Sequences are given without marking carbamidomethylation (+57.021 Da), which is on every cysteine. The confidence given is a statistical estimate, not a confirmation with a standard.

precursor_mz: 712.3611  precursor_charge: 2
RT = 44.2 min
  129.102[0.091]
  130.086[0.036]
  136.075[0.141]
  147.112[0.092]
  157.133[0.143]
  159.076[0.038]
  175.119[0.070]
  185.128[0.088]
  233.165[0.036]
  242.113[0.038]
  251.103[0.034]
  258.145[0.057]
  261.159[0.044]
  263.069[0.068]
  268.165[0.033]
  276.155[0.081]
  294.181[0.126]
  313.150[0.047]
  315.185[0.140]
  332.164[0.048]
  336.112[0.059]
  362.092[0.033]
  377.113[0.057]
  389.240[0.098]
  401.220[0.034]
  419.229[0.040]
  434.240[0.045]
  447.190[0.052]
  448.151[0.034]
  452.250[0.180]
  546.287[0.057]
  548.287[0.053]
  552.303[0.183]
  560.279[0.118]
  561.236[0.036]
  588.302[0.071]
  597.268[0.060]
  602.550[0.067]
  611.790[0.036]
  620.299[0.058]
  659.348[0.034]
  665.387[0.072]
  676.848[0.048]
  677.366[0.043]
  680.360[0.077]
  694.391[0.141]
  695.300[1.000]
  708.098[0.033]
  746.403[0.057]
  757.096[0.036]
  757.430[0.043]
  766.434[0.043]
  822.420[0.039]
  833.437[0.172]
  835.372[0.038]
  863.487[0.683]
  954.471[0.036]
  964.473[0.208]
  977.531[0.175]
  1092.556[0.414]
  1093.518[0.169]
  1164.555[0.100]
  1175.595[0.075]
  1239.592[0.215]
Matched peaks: [(129.102, "y1-H2O"), (130.086, "y1-NH3"), (136.075, "immonium Y"), (147.112, "y1"), (157.133, "a2"), (185.128, "b2"), (258.145, "y2-H2O"), (263.069, "int. M[Oxidation]D"), (268.165, "b3-CH4SO"), (276.155, "y2"), (313.150, "int. NPT"), (332.164, "b3"), (377.113, "int. M[Oxidation]DN"), (389.240, "y3"), (447.190, "b4"), (552.303, "y4"), (561.236, "b5"), (588.302, "y10-CH4SO++"), (611.790, "y10-NH3++"), (620.299, "y10++"), (665.387, "y5"), (676.848, "y11++"), (680.360, "precursor-CH4SO++"), (766.434, "y6"), (863.487, "y7"), (977.531, "y8"), (1092.556, "y9"), (1175.595, "y10-CH4SO"), (1239.592, "y10")]
ID: ALM[Oxidation]DNPTLYLEK (0.99)
Chemical formula: C63H102N14O21S | Theoretical neutral mass: 1422.7065 Da | Cleavages seen: 11 of 11 | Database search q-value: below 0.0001 | From protein: Transcription initiation factor TFIID subunit 6 (TAF6, P49848) | Position in protein: 288-299 | Species: Homo sapiens | Measured neutral mass: 1422.708 Da | Stretches of unproven order: none
Further peaks fit a co-eluting peptide: TGTAEMSSILEER (2+, m/z 712.34): b2 159.076, y1 175.119, y4 546.287, y6 746.403, y7 833.437, y8 964.473, y9 1093.518, y10 1164.555

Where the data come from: Species of origin: Homo sapiens. The peptides result from digestion with trypsin. The spectra come from Orbitrap Fusion Lumos, and fragmentation was by HCD.